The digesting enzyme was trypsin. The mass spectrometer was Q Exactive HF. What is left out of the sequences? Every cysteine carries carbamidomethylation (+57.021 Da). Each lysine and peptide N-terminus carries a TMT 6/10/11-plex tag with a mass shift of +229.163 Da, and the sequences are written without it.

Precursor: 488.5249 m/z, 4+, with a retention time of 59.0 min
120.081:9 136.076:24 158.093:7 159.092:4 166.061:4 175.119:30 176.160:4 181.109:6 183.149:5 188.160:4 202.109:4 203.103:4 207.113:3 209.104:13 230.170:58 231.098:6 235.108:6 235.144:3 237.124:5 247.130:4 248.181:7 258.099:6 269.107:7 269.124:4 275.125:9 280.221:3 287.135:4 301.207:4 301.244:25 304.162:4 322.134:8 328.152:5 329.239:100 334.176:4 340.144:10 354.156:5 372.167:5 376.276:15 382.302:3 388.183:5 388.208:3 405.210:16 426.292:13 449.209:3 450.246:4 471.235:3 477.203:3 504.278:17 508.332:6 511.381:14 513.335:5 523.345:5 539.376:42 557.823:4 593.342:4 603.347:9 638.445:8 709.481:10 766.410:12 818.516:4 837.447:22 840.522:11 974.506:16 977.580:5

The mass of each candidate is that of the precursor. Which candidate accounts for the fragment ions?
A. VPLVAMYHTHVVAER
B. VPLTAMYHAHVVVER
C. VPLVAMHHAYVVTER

C: VPLVAMHHAYVVTER. How many b and y ions does each candidate match? 8 for A, 5 for B and 17 for C.

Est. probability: 0.99
Peaks accounted for: immonium Y (136.076); y(1)-NH3 (158.093); y(1) (175.119); int. HA-CO (181.109); int. TE-CO (203.103); int. AY-CO (207.113); int. HA (209.104); cleaved tag (230.170); int. TE (231.098); int. AY (235.108); int. HH-CO (247.130); int. MH (269.107); int. HH (275.125); y(2)-NH3 (287.135); a(1) (301.244); y(2) (304.162); b(1) (329.239); int. AYV (334.176); int. AMH (340.144); int. HAY (372.167); y(3)-NH3 (388.183); y(3) (405.210); b(2) (426.292); int. HAYV (471.235); int. AMHH (477.203); y(4) (504.278); a(3) (511.381); b(3) (539.376); b(8)^2+ (557.823); b(9)^2+ (593.342); y(5) (603.347); b(4) (638.445); b(5) (709.481); y(6) (766.410); y(7) (837.447); b(6) (840.522); y(8) (974.506); b(7) (977.580)